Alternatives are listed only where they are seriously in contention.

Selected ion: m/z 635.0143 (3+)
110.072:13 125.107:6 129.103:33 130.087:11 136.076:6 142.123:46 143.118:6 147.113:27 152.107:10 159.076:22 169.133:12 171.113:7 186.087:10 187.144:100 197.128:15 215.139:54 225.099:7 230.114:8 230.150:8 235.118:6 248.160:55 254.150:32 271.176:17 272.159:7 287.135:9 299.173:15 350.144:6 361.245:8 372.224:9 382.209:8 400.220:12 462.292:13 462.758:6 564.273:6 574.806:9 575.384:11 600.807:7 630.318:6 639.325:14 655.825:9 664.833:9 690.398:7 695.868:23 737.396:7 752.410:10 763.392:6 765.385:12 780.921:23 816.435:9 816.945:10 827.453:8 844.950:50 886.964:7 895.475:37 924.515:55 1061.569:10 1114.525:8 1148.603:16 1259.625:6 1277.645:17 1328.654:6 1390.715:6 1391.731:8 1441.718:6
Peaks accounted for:
- imm(H), 110.072
- y1-H2O, 129.103
- y1-NH3, 130.087
- internal-GL-CO, 143.118
- y1, 147.113
- internal-TG, 159.076
- internal-GL, 171.113
- internal-GAG, 186.087
- a2, 187.144
- b2-H2O, 197.128
- b2, 215.139
- internal-SH, 225.099
- internal-TGA, 230.114
- y2-H2O, 230.150
- internal-HP, 235.118
- y2, 248.160
- b3-H2O, 254.150
- b3, 272.159
- internal-TGAG, 287.135
- internal-GAGL, 299.173
- internal-PHD, 350.144
- y3, 361.245
- a5, 372.224
- b5-H2O, 382.209
- b5, 400.220
- y4, 462.292
- y8^2, 462.758
- internal-PHDIT, 564.273
- y10^2, 574.806
- y5, 575.384
- y11-H2O^2, 630.318
- y11^2, 639.325
- b13-H2O^2, 655.825
- b13^2, 664.833
- y6, 690.398
- y12^2, 695.868
- y13^2, 752.410
- y14^2, 780.921
- y15^2, 816.435
- y7, 827.453
- y16^2, 844.950
- y17-NH3^2, 886.964
- y17^2, 895.475
- y8, 924.515
- y9, 1061.569
- y10, 1148.603
- y11-H2O, 1259.625
- y11, 1277.645
- b13, 1328.654
- y12, 1390.715
Interpretation: ITGAGLIESHPHDITITK 99%
Chemical formula: C84H139N23O27; Intensity explained: 84%; Cleavages seen: 17 of 17; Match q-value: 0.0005; Measured neutral mass: 1902.021 Da; Order taken from the database: none

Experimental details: Proteins were subjected to digestion with trypsin. Acquisition: HCD on Q Exactive HF.